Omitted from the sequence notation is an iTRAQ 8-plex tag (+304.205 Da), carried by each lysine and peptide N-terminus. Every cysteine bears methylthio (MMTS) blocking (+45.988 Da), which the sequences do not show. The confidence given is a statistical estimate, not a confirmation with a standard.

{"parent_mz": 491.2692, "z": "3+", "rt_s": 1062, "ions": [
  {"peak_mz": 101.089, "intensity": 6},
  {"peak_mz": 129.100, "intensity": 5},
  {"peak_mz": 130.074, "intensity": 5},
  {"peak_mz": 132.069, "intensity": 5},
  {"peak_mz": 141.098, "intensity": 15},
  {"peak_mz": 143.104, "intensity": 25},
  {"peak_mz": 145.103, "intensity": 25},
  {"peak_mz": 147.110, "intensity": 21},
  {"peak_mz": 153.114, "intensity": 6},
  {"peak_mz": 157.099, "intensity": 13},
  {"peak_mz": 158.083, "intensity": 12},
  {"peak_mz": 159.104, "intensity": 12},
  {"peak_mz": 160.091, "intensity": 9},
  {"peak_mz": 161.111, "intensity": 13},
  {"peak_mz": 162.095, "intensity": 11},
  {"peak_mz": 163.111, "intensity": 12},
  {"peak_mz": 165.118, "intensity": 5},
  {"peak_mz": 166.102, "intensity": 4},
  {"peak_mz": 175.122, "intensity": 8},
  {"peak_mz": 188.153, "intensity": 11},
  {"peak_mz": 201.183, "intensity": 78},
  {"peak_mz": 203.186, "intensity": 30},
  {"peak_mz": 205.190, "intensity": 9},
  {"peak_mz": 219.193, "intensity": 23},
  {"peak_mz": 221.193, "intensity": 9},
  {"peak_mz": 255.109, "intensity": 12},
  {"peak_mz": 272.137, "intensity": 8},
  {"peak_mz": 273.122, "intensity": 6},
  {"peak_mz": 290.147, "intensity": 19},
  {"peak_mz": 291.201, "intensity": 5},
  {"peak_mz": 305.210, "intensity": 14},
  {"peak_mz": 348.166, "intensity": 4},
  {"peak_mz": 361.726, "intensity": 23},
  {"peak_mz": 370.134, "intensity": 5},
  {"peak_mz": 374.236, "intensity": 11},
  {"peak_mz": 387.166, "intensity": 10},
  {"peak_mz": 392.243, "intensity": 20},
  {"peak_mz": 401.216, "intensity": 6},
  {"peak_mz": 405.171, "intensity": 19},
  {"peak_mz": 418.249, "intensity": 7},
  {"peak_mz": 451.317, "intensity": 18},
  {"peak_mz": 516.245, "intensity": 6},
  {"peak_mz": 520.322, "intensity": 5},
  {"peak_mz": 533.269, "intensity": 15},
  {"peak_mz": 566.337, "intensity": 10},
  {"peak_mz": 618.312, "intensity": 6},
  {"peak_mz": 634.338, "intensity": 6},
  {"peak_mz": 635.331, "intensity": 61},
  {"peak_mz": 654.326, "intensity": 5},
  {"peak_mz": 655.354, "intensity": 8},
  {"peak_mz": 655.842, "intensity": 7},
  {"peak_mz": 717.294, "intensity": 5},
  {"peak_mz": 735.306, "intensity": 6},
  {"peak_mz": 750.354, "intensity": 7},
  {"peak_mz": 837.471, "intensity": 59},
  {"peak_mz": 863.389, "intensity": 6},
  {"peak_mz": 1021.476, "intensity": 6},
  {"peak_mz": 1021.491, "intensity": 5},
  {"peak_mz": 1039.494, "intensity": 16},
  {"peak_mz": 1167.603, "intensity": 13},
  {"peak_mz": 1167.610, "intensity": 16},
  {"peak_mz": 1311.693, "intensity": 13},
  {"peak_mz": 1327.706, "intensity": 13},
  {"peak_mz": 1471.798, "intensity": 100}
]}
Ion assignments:
451.317 → y1
361.726 → y3++
837.471 → y4
392.243 → b1
635.331 → b3
750.354 → b4
1021.491 → b6
1471.798 → precursor
305.210 → intact tag
Peptide candidates:
1. SQDDRDK (fairly high, 95%)
Mods: only the fixed ones; Molecular formula: C46[13C]14H102N18[15N]2O22; Calculated monoisotopic mass: 1470.7888 Da; Mass error: -2.1 ppm; Explained intensity: 32%; Bond coverage: 4 of 6; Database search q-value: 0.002; Protein: Sodium/potassium-transporting ATPase subunit beta-3 (ATP1B3, P54709); Protein's organism: Homo sapiens; Stretches of unproven order: Q2-D3, R5-D6

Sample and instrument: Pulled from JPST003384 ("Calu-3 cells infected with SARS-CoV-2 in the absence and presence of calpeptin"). The sample comes from Homo sapiens. Recorded for this sample: strain: Calu-3; material: cells. The proteins were cleaved with trypsin. What were the spectra measured on? TripleTOF 5600.